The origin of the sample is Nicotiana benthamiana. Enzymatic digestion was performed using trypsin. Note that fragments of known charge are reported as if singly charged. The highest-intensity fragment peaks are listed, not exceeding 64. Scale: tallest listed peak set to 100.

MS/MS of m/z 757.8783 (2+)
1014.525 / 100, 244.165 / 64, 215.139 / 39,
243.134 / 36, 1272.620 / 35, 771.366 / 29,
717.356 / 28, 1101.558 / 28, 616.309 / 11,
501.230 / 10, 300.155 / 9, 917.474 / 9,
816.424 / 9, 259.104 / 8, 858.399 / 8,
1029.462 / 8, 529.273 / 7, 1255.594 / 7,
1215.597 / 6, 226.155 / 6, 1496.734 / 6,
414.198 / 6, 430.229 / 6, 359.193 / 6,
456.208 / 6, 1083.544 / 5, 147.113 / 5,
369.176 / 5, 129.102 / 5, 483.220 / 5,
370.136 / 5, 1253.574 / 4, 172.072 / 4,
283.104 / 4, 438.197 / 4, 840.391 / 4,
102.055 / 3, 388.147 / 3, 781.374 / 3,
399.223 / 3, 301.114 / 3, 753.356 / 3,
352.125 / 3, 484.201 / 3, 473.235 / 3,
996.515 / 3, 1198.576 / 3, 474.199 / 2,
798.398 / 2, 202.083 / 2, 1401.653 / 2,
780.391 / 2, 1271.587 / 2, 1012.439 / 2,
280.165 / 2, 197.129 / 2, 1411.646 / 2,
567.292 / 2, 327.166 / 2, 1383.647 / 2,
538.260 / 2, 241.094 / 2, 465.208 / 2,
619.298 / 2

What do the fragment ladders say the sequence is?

The neutral mass calculated from the precursor m/z 757.8783 and charge 2+ is 1513.742 Da.

y ladder, starting at 19.018 for water plus a proton, read from the C-terminus:
y1 147.113: +128.095 = K
y2 244.165: +97.052 = P
y3 359.193: +115.028 = D
y4 430.229: +71.036 = A
y5 616.309: +186.080 = W
y6 717.356: +101.047 = T
y7 816.424: +99.068 = V
y8 917.474: +101.050 = T
y9 1014.525: +97.051 = P
y10 1101.558: +87.033 = S
y11 1215.597: +114.039 = N
y12 1272.620: +57.023 = G
y13 1401.653: +129.033 = E
Remainder from the last y ion to MH+: 113.10 = L/I

b-ion series, N-terminus onward, starting at 1.007 (a proton):
b2 243.134: +242.127 = a gap, perhaps E + L/I, or K + N
b3 300.155: +57.021 = G
b4 414.198: +114.043 = N
b5 501.230: +87.032 = S
b ion 798.398: +297.168 = an unread stretch
b ion 1271.587: +473.189 = an unread stretch
The whole peptide (MH+ - H2O) lies 225.15 above the last b ion, matching a gap, perhaps K + P

Matched peptide: LEGNSPTVTWADPK. Calculated mass: 1513.741 Da. The ladders do not distinguish L from I.

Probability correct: 0.99
Ion assignments: 102.06 (imm E), 129.10 (y1-H2O), 147.11 (y1), 172.07 (internal GN), 202.08 (internal NS), 215.14 (a2), 226.16 (y2-H2O), 241.09 (internal GNS-H2O), 243.13 (b2), 244.17 (y2), 259.10 (internal GNS), 283.10 (internal EGN-H2O), 300.16 (b3), 301.11 (internal EGN), 359.19 (y3), 388.15 (internal EGNS), 399.22 (internal PTVT), 414.20 (b4), 430.23 (y4), 473.24 (a5), 474.20 (internal TWAD), 483.22 (b5-H2O), 484.20 (b5-NH3), 501.23 (b5), 616.31 (y5), 717.36 (y6), 780.39 (b8-H2O), 781.37 (b8-NH3), 798.40 (b8), 816.42 (y7), 917.47 (y8), 996.52 (y9-H2O), 1014.53 (y9), 1083.54 (y10-H2O), 1101.56 (y10), 1198.58 (y11-NH3), 1215.60 (y11), 1253.57 (b12-H2O), 1255.59 (y12-NH3), 1271.59 (b12), 1272.62 (y12), 1383.65 (y13-H2O), 1401.65 (y13)